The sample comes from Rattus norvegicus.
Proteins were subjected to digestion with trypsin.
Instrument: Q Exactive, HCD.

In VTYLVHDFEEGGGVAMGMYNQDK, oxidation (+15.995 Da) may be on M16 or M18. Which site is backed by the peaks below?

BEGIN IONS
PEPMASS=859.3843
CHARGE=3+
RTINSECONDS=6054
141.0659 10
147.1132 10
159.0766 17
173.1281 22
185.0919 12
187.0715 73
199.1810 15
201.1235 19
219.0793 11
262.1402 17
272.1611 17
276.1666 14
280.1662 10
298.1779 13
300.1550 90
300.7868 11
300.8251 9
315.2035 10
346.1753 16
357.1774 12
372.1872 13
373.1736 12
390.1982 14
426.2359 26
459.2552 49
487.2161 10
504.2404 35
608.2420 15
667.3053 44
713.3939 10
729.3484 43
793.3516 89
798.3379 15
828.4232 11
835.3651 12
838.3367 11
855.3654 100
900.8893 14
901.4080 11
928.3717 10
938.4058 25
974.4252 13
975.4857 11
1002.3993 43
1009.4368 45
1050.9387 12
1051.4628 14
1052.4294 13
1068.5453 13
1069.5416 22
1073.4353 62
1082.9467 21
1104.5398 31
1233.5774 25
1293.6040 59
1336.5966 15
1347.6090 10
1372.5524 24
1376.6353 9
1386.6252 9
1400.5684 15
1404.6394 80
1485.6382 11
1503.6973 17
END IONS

The position is M16, as in VTYLVHDFEEGGGVAM[Oxidation]GMYNQDK. Fits M16, not M18: y6 at 798.3379 and y7 at 855.3654.

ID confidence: 0.99
Ions assigned: 147.11: y1; 159.08: EG-CO internal; 173.13: a2; 187.07: EG internal; 201.12: b2; 219.08: AM[Oxidation] internal; 262.14: y2; 346.18: b3-H2O; 372.19: y3-H2O; 373.17: y3-NH3; 390.20: y3; 459.26: b4-H2O; 487.22: y4-NH3; 504.24: y4; 667.31: y5; 713.39: b6; 798.34: y6; 828.42: b7; 838.34: y7-NH3; 855.37: y7; 938.41: y8-CH4SO; 975.49: b8; 1002.40: y8; 1009.44: y9-CH4SO; 1073.44: y9; 1104.54: b9; 1233.58: b10; 1347.61: b12; 1386.63: b13-H2O; 1404.64: b13; 1503.70: b14